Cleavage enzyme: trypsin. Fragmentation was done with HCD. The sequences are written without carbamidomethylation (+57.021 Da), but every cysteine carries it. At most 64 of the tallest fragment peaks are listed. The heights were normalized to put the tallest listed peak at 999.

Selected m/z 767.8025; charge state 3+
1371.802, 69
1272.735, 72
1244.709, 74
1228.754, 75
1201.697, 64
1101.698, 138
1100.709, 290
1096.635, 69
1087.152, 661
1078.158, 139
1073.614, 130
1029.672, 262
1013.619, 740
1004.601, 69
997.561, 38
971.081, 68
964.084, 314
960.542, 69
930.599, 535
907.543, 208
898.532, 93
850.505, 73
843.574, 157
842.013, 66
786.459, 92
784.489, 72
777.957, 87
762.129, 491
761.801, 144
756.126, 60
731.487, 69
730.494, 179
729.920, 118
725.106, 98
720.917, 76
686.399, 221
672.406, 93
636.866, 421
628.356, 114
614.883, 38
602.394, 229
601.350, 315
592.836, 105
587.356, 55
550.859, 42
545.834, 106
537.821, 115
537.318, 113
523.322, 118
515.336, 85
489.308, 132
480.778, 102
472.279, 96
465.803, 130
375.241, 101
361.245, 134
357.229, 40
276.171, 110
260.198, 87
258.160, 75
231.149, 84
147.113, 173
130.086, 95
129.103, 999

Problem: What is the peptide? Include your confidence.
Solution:
- KFVLMRANIQAVSLKIQTLK (0.99)

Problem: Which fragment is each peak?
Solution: {"y1-H2O": 129.103, "y1-NH3": 130.086, "y1": 147.113, "b2-H2O": 258.160, "y2": 260.198, "b2": 276.171, "b3-H2O": 357.229, "y3": 361.245, "b3": 375.241, "y8 2+": 465.803, "y4-NH3": 472.279, "b8 2+": 480.778, "y4": 489.308, "y9 2+": 515.336, "b9 2+": 537.318, "b9 2+ M+1": 537.821, "y10 2+": 550.859, "b10-NH3 2+": 592.836, "b10 2+": 601.350, "y5": 602.394, "y11 2+": 614.883, "b11-NH3 2+": 628.356, "b11 2+": 636.866, "b12 2+": 686.399, "b13-H2O 2+": 720.917, "y19 3+": 725.106, "b13 2+": 729.920, "y6": 730.494, "precursor-H2O 3+": 761.801, "precursor-NH3 3+": 762.129, "b14-NH3 2+": 777.957, "b14 2+": 786.459, "y15 2+": 842.013, "y7": 843.574, "b15 2+": 850.505, "b16-NH3 2+": 898.532, "y16 2+": 907.543, "y8": 930.599, "b8": 960.542, "y17 2+": 964.084, "b17 2+": 971.081, "y18-H2O 2+": 1004.601, "y18 2+": 1013.619, "y9": 1029.672, "b9": 1073.614, "b19 2+": 1078.158, "y19 2+": 1087.152, "y10": 1100.709, "b10": 1201.697, "y11": 1228.754, "b11": 1272.735, "b12": 1371.802}